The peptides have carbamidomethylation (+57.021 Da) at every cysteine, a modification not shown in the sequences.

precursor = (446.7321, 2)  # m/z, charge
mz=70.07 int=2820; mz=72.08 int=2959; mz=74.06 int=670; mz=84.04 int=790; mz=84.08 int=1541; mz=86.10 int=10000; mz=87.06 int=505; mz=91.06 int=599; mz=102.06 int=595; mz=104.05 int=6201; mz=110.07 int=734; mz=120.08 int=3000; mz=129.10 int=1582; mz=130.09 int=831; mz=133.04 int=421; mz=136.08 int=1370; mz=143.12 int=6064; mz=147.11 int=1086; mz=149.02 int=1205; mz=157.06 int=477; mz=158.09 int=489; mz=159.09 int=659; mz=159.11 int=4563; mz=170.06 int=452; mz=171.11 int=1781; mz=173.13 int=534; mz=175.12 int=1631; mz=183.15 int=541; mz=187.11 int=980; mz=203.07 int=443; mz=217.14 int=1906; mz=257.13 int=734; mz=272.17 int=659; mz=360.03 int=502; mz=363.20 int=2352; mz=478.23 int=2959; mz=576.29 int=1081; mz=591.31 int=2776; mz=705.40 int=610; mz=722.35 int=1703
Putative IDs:
#1 GLMLDTSR: secure
Modifications: none
Elemental formula: C36H65N11O13S
Precursor mass error: +1.4 ppm
Matched intensity: 52%
Bonds covered: 5 of 7
Neutral mass: 891.450 Da
Peak annotations:
74.06: immonium T
86.10: immonium L/I
104.05: immonium M
143.12: a2
158.09: y1-NH3
171.11: b2
175.12: y1
363.20: y3
478.23: y4
591.31: y5
722.35: y6

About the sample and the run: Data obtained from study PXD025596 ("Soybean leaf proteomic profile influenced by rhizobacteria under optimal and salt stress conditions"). The sample material stems from Glycine max. Leaf protein extracted with a plant total protein kit after methanol/acetone washes, tryptic digestion, shotgun LC-MS/MS on Orbitrap, Mascot search against soybean RefSeq. Experimental condition: material: leaf; setting: growth chamber, vermiculite; time: 28 days after planting. Digestion protease: trypsin. The experiment used Q Exactive HF as its mass spectrometer.